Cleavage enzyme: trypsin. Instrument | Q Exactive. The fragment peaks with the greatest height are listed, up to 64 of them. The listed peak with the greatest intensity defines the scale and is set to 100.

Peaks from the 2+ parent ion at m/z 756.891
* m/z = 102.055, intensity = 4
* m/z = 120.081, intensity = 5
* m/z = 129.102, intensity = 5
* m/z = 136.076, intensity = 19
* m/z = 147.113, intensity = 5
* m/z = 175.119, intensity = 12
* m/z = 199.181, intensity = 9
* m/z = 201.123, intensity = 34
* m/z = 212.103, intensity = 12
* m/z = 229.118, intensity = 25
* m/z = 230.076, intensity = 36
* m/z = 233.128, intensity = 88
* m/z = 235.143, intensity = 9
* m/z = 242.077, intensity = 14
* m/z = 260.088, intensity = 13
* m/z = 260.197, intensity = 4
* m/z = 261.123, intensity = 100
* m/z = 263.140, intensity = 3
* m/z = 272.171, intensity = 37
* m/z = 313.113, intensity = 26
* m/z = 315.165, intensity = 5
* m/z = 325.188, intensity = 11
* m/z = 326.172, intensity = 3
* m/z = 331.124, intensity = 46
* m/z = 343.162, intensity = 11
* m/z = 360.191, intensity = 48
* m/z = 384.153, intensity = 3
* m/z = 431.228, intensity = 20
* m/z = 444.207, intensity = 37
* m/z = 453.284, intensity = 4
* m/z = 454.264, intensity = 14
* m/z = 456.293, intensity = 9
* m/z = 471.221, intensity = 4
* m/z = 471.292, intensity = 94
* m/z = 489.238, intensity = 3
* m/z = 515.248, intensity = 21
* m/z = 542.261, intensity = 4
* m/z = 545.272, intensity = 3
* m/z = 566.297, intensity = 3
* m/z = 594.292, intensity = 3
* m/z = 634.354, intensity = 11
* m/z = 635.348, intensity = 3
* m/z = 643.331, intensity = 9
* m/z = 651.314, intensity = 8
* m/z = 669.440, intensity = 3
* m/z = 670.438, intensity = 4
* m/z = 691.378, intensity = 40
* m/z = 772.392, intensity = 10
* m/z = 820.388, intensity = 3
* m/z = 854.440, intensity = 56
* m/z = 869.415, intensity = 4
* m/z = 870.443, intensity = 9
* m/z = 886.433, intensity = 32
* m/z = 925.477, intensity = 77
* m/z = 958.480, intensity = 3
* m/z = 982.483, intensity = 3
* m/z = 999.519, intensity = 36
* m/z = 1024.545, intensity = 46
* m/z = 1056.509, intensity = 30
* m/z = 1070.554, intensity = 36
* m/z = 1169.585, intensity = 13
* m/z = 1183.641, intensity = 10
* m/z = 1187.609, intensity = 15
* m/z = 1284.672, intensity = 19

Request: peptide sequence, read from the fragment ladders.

The 2+ precursor at m/z 756.891 corresponds to a neutral mass of 1511.767 Da.

y-ion series, C-terminus onward, starting at 19.018 (water plus a proton):
y1 147.113: +128.095 = K
y2 260.197: +113.084 = L/I
y4 471.292: +211.095 = tentatively N + P, order unknown
y5 634.354: +163.062 = Y
y6 691.378: +57.024 = G
y7 854.440: +163.062 = Y
y8 925.477: +71.037 = A
y9 1024.545: +99.068 = V
y10 1187.609: +163.064 = Y
y11 1284.672: +97.063 = P
What remains between the final y ion and the whole peptide (MH+)? 228.10 = tentatively D + L/I, or E + V, or M + P, or N + N, order unknown

We read the b series from the N-terminus, starting from a proton (1.007):
b2 229.118: +228.111 = tentatively D + L/I, or E + V, or M + P, order unknown
b3 326.172: +97.054 = P
b4 489.238: +163.066 = Y

These steps get as far as <gap 228.111>PYVAYGY<gap 211.095>LK, leaving the gaps open. I and L are not distinguished.

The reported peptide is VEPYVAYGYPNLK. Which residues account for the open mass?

228.111: VE, 228.111 by calculation
211.095: PN, 211.096 by calculation
The whole peptide comes to 1511.766 Da, against 1511.767 measured.

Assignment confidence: 0.99
Fragment assignments:
mz,ion
102.055,immonium E
129.102,y1-H2O
136.076,immonium Y
147.113,y1
201.123,a2
229.118,b2
260.197,y2
325.188,PNL internal
326.172,b3
360.191,PYV internal
384.153,YGY internal
431.228,PYVA internal
453.284,y4-H2O
454.264,y4-NH3
471.221,b4-H2O
471.292,y4
489.238,b4
594.292,PYVAY internal
634.354,y5
651.314,PYVAYG internal
691.378,y6
854.440,y7
925.477,y8
1024.545,y9
1187.609,y10
1284.672,y11